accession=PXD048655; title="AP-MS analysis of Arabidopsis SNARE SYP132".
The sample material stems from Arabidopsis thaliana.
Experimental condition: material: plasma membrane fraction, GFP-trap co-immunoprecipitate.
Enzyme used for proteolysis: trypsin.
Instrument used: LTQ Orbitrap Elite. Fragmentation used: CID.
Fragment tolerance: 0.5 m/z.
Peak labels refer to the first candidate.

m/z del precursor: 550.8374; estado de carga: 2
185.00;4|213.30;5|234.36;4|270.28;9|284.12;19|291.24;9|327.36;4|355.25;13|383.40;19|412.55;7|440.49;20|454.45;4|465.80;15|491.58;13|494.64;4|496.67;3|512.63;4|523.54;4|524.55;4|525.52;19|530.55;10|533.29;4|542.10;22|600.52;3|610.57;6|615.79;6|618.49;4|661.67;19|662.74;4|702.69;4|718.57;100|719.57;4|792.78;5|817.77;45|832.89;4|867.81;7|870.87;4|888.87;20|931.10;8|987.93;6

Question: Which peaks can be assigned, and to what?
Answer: 718.57 -> y8; 817.77 -> y9; 542.10 -> prec-H2O++; 440.49 -> b5; 525.52 -> a6; 661.67 -> y7; 383.40 -> b4; 284.12 -> b3; 465.80 -> y10++; 491.58 -> y5; 530.55 -> y6-H2O; 291.24 -> y3; 867.81 -> b10; 412.55 -> a5; 610.57 -> b7; 987.93 -> y11; 792.78 -> b9-H2O; 234.36 -> y2; 719.57 -> y8 13C; 494.64 -> y11++; 662.74 -> y7 13C

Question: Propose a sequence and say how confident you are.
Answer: IGIVGLGSIGSK, probability 0.99

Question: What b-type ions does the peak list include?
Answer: b3, b4, b5, b7 and b10.

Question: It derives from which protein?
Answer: Glycerate dehydrogenase (At2g45630, A0A654FCS2), residues 171 to 182 (other genes whose proteins hold it: 7).

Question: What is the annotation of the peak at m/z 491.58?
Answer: m/z 491.58 is due to y5, that is, the last 5 residues (SIGSK), charge 1+.